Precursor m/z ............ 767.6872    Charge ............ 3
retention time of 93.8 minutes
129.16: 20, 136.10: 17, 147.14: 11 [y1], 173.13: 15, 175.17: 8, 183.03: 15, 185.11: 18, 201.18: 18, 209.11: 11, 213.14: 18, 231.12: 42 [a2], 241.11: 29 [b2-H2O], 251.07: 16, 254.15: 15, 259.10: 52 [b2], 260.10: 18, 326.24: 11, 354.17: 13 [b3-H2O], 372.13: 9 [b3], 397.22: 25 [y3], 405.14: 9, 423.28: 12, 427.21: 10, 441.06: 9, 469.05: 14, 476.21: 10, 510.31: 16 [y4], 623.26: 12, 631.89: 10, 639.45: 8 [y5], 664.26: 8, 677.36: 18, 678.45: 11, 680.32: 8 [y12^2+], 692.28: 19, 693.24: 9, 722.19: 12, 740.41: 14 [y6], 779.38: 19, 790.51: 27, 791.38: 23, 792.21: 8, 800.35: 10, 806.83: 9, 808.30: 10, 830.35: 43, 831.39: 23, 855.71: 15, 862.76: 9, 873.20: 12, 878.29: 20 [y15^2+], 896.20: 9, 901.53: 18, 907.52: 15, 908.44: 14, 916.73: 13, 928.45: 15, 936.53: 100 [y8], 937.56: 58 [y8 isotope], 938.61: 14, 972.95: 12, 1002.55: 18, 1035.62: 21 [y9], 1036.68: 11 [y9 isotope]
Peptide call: EEISSS[+79.9663]DDDAHVPVTEIHLK
Est. probability: 60%
Next best: EEISS[+79.9663]SDDDAHVPVTEIHLK (confidence 25%); EEIS[+79.9663]SSDDDAHVPVTEIHLK (confidence 10%)
From protein: CTP-dependent diacylglycerol kinase 1 (DGK1, Q12382)
Location: 41-60
Measured neutral mass: 2300.040 Da

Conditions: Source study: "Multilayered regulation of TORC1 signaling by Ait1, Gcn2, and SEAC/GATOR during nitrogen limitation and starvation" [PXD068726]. The sample analysed here came from Saccharomyces cerevisiae. The protease used was trypsin. Mass spectrometer: Orbitrap Fusion Lumos. MS2 resolution: low (0.5 m/z tolerance).